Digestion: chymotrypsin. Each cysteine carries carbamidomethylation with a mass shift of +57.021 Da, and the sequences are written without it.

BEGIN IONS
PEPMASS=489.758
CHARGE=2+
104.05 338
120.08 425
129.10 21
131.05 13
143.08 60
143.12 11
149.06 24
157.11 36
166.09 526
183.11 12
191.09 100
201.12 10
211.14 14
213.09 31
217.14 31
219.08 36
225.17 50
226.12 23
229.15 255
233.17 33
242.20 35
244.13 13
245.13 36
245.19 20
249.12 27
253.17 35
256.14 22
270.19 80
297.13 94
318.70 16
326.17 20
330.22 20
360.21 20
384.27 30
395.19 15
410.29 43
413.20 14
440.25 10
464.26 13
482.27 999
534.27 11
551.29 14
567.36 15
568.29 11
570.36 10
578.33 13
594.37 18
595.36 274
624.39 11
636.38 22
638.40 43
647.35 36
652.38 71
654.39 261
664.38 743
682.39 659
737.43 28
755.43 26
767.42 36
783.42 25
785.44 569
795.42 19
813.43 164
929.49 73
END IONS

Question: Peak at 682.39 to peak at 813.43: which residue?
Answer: The match is methionine (M): gap 131.04, residue mass 131.04.

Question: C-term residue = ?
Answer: Phenylalanine (F).

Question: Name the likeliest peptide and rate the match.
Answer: RLPDISMF
Reliability: almost certain, 99%

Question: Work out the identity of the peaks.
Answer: b4 = 482.27 | b6-H2O = 664.38 | b6 = 682.39 | a7 = 785.44 | y1 = 166.09 | imm F = 120.08 | imm M = 104.05 | b5 = 595.36 | a6 = 654.39 | b7 = 813.43 | internal-SM-CO = 191.09 | y2 = 297.13 | b2 = 270.19 | internal-SM = 219.08 | a2 = 242.20 | b2-NH3 = 253.17 | internal-PD = 213.09 | internal-LPD = 326.17 | b7-H2O = 795.42 | a5 = 567.36 | internal-PDIS = 413.20 | internal-LP = 211.14 | b4-H2O = 464.26 | b5-NH3 = 578.33 | internal-IS-H2O = 183.11 | internal-IS = 201.12

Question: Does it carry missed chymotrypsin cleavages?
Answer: None present.

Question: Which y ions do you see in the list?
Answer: y1 and y2.